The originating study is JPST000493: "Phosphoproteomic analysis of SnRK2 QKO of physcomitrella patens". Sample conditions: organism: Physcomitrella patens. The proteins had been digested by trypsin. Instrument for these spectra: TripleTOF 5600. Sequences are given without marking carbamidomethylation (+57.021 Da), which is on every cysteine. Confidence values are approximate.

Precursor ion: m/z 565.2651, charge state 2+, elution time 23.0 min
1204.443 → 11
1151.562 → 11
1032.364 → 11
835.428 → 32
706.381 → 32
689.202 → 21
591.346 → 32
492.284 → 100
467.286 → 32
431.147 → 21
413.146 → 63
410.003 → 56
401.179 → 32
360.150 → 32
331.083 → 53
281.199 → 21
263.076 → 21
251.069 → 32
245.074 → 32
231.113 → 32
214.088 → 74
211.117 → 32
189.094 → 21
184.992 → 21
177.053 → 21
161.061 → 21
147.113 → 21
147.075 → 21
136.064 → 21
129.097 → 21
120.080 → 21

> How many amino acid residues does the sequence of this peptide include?
Peptide length = 9 residues.

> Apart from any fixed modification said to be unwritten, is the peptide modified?
Yes, oxidation on M2.

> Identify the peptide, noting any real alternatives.
FM[+15.9949]EDVPTFK
Posterior probability: 99%
Close rivals: none close

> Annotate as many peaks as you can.
120.08 -> F immonium | 147.11 -> y1 | 231.11 -> b2-CH4SO | 492.28 -> y4 | 591.35 -> y5 | 706.38 -> y6 | 835.43 -> y7

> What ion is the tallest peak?
For m/z 492.284, the assignment is y4: the last 4 residues (PTFK), charge 1+.

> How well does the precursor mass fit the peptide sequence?
Computed m/z 565.2654, giving -0.4 ppm error.

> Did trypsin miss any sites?
None.

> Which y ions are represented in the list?
y1, y4, y5, y6 and y7.